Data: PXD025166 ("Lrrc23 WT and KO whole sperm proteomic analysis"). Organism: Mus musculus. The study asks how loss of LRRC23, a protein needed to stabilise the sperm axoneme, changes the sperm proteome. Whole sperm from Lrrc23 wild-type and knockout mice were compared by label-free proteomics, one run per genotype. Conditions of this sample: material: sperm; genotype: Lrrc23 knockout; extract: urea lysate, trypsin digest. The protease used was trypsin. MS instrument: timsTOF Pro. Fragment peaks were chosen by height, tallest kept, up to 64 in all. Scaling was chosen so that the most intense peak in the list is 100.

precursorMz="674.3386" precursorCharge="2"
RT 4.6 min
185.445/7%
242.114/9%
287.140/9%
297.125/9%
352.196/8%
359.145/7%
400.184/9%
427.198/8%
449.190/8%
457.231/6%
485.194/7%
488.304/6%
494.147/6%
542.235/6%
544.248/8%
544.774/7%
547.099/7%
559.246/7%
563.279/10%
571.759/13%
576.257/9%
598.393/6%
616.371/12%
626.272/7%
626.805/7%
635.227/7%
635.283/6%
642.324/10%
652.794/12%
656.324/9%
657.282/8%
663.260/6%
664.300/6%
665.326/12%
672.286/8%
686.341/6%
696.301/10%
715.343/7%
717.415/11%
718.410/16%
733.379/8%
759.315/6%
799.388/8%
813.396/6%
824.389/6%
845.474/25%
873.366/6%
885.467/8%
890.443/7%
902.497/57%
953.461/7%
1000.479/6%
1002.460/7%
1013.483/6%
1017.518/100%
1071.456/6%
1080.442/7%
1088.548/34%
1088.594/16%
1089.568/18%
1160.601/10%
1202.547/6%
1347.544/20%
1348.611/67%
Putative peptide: STAADGQTQVEIK
How sure: 99%
Competing matches: none close
PTMs: none
Calculated mass: 1346.6678 Da
Bonds covered: 7 of 12
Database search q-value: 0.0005
Neutral mass: 1346.663 Da
Cleavage: one end was not made by the enzyme
Order not fixed by the main ion series: S1-A3, V10-K13
Assigned peaks: 242.114 (b3-H2O), 485.194 (b6-H2O), 488.304 (y4), 544.774 (y10 2+), 616.371 (y5), 665.326 (precursor-H2O 2+), 717.415 (y6), 845.474 (y7), 885.467 (y8-NH3), 902.497 (y8), 1000.479 (y9-NH3), 1017.518 (y9), 1071.456 (b11-NH3), 1088.548 (y10)